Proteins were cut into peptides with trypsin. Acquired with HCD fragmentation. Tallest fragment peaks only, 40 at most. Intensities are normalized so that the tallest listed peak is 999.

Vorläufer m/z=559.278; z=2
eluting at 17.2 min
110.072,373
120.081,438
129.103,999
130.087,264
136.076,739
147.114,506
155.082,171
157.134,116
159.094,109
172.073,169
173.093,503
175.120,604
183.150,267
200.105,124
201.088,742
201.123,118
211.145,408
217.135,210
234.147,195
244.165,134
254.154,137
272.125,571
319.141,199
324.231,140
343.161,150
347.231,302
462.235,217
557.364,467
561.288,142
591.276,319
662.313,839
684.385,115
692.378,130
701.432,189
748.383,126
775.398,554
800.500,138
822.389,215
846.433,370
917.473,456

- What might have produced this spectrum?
  AEAALAEASER
Reliability: 0.99

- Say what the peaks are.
  175.120 = y1 | 462.235 = y4 | 591.276 = y5 | 662.313 = y6 | 775.398 = y7 | 846.433 = y8 | 917.473 = y9 | 201.088 = b2 | 272.125 = b3 | 343.161 = b4 | 173.093 = a2

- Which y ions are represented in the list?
  y1, y4, y5, y6, y7, y8 and y9.

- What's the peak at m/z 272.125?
  The peak at m/z 272.125 comes from b3, that is, the first 3 residues (AEA), charge 1+.

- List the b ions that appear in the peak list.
  b2, b3 and b4.